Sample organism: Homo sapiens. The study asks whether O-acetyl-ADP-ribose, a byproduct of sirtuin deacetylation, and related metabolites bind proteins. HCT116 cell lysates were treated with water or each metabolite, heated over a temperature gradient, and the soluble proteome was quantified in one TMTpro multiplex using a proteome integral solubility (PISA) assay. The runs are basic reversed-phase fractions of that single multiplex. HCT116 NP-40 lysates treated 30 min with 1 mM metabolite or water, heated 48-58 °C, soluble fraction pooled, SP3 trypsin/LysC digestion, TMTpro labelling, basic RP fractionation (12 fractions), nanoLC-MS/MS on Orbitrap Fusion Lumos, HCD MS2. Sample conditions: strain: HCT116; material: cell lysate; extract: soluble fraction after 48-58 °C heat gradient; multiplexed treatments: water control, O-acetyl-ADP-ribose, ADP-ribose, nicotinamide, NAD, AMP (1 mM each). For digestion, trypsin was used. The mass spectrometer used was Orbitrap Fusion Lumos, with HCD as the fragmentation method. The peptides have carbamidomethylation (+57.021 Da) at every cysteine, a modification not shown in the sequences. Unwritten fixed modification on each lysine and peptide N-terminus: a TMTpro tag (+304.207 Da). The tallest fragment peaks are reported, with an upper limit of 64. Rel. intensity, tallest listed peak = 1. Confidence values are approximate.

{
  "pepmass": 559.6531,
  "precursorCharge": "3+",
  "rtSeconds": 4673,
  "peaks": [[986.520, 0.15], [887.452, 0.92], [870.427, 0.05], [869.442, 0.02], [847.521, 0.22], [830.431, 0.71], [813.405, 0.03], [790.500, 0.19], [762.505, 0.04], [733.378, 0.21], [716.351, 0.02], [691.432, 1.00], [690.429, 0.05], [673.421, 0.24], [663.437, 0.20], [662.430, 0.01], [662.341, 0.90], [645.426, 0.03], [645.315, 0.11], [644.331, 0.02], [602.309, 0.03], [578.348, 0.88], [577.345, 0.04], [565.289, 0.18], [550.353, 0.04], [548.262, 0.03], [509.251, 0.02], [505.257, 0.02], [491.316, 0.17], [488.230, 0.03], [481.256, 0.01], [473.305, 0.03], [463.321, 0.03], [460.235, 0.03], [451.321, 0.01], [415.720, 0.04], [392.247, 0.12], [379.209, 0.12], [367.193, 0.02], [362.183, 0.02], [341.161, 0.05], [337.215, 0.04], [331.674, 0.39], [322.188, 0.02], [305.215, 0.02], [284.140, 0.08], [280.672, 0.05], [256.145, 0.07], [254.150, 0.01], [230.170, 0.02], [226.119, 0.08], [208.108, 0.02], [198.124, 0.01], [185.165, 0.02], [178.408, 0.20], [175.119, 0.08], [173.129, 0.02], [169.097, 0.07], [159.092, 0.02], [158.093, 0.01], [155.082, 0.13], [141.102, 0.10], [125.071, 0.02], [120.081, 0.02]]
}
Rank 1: SVSLVGPAPWGFR (confidence 0.99)
Mods: only the fixed ones | Formula: C73[13C]7H122N18[15N]2O19 | Theoretical neutral mass: 1675.9371 Da | Bond coverage: 12 of 12 | Source protein: PDZ and LIM domain protein 5 (PDLIM5, Q96HC4) | Protein positions: 5-17 | Taxon: Homo sapiens | Specificity: one end was not made by the enzyme | Stretches of unproven order: none
Peaks accounted for: b4 (691.432), y8 (887.452), y5 (662.341), b3 (578.348), y7 (830.431), y5^2 (331.674), b4-18 (673.421), b6 (847.521), y6 (733.378), a4 (663.437), b5 (790.500), y4 (565.289), b2 (491.316), y9 (986.520), internal GP (155.082), y3 (379.209), b1 (392.247), y5-17 (645.315), internal PA-28 (141.102), internal GPA (226.119), y1 (175.119), internal PW (284.140), internal PW-28 (256.145), internal PA (169.097), y8-17 (870.427), internal PWG (341.161), a3 (550.353), y7^2 (415.720), a5 (762.505), a2 (463.321), internal PWGF (488.230), b2-18 (473.305), y4-17 (548.262), y7-17 (813.405), y6-17 (716.351), y3-17 (362.183), imm(W) (159.092), y2 (322.188), imm(F) (120.081), internal PAPWG (509.251), intact tag (305.215), y6^2 (367.193), y1-17 (158.093), internal VGP (254.150)